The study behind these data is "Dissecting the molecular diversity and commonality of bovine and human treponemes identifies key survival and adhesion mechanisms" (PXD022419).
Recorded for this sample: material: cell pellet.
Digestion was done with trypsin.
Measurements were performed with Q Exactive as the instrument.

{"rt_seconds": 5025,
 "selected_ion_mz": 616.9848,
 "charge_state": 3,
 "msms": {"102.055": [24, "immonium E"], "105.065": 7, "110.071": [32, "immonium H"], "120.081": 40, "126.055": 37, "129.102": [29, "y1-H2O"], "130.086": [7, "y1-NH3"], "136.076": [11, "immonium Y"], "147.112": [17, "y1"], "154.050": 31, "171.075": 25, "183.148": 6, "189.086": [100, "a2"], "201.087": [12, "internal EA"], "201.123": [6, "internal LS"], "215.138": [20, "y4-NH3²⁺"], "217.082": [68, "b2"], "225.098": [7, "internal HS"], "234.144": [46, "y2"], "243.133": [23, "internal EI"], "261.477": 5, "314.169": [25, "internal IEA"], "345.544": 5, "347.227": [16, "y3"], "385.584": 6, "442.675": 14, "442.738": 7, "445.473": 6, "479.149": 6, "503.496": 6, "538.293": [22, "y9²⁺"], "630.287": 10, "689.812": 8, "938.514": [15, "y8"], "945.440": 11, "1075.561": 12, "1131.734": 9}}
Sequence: SEIEAMIHSYLEVLSK
Conf.: fairly confident, 90%
Close rivals: none found
Modifications: none
Calculated mass: 1847.9339 Da
Precursor error: -0.7 ppm
Bonds covered: 6 of 15
Neutral mass: 1847.933 Da
Stretches of unproven order: S1-E2, I3-I7, S9-V13